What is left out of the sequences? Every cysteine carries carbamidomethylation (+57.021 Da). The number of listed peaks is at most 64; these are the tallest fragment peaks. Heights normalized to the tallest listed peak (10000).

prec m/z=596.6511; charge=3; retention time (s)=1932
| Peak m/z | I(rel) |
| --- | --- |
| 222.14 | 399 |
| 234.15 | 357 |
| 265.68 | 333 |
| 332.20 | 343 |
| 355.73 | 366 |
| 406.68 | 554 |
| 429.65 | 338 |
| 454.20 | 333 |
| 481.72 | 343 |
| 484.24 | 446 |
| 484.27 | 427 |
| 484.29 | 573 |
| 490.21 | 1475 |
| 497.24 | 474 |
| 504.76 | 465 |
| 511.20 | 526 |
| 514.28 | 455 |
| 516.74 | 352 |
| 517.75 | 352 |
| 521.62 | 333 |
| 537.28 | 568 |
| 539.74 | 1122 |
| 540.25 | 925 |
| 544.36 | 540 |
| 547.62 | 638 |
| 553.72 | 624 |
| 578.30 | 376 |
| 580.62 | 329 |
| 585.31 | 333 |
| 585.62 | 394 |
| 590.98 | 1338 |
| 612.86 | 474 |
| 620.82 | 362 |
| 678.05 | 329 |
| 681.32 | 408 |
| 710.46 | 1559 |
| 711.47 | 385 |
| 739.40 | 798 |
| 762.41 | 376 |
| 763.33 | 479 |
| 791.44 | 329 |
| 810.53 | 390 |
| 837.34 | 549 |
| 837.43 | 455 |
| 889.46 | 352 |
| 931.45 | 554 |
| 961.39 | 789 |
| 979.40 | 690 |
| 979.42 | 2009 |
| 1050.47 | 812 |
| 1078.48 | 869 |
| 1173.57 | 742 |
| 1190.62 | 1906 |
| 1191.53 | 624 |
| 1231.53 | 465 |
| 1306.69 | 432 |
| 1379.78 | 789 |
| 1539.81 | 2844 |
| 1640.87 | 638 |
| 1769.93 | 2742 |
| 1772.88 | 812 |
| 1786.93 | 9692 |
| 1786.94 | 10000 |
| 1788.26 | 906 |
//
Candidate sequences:
- FTCKEPTDVIIIHSK (99%)
Molecular formula: C80H130N20O24S; Intensity explained: 25%; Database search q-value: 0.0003; Protein match: Aminopeptidase N (ANPEP, P79098); Protein positions: 108-122; Observed mass: 1786.931 Da
What each peak is: 1539.81 -> y13+; 979.42 -> b8+; 710.46 -> y6+; 490.21 -> b8++; 590.98 -> p-NH3+++; 539.74 -> b9++; 1078.48 -> b9+; 1379.78 -> y12+; 1173.57 -> b10-H2O+; 547.62 -> y14+++; 1640.87 -> y14+; 484.29 -> y4+; 763.33 -> b6+; 355.73 -> y6++; 234.15 -> y2+

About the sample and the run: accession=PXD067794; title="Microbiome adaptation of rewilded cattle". Species of origin: Bos taurus. The sample: material: feces; setting: rewilded free-ranging herd, forest and coastal foraging; extract: microbial cell protein, in-gel tryptic digest. The peptides come from proteins digested with trypsin. Instrument | timsTOF Pro.